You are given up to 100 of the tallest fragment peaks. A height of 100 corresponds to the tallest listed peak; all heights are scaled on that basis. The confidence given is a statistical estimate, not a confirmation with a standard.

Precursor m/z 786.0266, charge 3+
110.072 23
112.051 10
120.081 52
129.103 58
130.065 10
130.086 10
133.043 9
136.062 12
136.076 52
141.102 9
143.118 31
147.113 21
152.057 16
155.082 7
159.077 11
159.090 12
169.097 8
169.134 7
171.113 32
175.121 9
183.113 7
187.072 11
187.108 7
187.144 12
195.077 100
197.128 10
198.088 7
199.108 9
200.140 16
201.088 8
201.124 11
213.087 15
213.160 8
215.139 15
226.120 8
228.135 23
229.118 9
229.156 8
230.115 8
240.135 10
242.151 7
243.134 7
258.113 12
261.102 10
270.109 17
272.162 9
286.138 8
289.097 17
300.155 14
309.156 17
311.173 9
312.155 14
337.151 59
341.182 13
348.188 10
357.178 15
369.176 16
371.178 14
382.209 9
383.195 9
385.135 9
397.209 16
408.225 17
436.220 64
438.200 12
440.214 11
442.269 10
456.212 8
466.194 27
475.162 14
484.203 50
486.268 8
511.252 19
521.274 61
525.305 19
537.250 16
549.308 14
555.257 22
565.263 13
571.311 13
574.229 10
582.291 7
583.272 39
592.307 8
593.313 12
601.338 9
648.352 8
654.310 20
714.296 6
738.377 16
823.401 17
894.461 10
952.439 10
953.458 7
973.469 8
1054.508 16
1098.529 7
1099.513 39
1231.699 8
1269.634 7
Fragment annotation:
- y1-H2O, 129.103
- y1-NH3, 130.086
- imm. C(cam), 133.043
- imm. Y, 136.076
- y1, 147.113
- a2, 261.102
- b2, 289.097
- y6^2+, 341.182
- y3, 348.188
- b4, 475.162
- y4, 511.252
- y5-NH3, 565.263
- b5, 574.229
- y5, 582.291
- b7-H2O, 714.296
- y7, 738.377
- y9, 894.461
- y10, 1054.508
What it could be:
  [+57.0215]-C[+57.0215]AGEVSAAASNNIC[+57.0215]GVGVAYNSK 0.70
  other 0.30
Precursor neutral mass: 2355.058 Da

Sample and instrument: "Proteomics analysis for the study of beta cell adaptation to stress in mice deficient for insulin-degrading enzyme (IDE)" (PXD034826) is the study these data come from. The sample analysed here came from Mus musculus. Islets (~100 per mouse) lysed in RIPA, ethanol-precipitated, reduced/alkylated (TCEP/CAA), trypsin digested; nanoLC on 50 cm C18 column, 180 min gradient, Q Exactive Plus, top-10 data-dependent HCD, triplicate injections. Recorded for this sample: strain: NOD; material: pancreatic islets. Digestion: trypsin. Note that fragments of known charge are reported as if singly charged.